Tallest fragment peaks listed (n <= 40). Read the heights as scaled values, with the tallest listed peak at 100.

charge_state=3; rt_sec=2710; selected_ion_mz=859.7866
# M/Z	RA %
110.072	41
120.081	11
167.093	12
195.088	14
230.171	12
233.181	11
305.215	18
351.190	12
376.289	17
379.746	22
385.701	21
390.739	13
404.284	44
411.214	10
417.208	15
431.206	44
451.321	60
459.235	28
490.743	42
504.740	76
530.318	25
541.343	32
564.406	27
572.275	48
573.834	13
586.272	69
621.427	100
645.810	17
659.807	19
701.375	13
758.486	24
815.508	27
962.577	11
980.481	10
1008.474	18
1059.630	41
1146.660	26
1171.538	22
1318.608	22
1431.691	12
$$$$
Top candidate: [+304.2071]-VHC[+57.0215]C[+57.0215]FYFISPFGHGLK[+304.2071] (confidence 0.99)
Modified residues: a TMTpro tag on the N-terminus, carbamidomethylation on C3, carbamidomethylation on C4 and a TMTpro tag on K16
Matched intensity: 80%
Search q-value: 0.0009
Source protein: Septin-2 (SEPTIN2, Q15019)
Location: 146-161
Neutral mass: 2576.338 Da
Stretches of unproven order: none
Annotated peaks: 621.427 y3 | 504.740 b5²⁺ | 586.272 b6²⁺ | 451.321 y1 | 404.284 b1 | 431.206 b4²⁺ | 110.072 immonium H | 1059.630 y7 | 541.343 b2 | 815.508 y5 | 564.406 y2 | 1146.660 y8 | 530.318 y7²⁺ | 758.486 y4 | 1171.538 b6 | 1318.608 b7 | 379.746 y4²⁺ | 659.807 b7²⁺ | 305.215 whole tag | 1008.474 b5 | 376.289 a1 | 195.088 internal GH | 701.375 b3 | 573.834 y8²⁺ | 351.190 b3²⁺ | 167.093 internal GH-CO | 1431.691 b8 | 120.081 immonium F | 962.577 y6 | 980.481 a5

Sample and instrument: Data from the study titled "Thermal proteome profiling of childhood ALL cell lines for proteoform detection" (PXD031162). Material from Homo sapiens was analysed. Recorded for this sample: material: cells; health: childhood B cell precursor acute lymphoblastic leukemia; extract: soluble protein after heat treatment; fraction: 56. Proteolysis: trypsin. Instrument and fragmentation method: Q Exactive HF, HCD.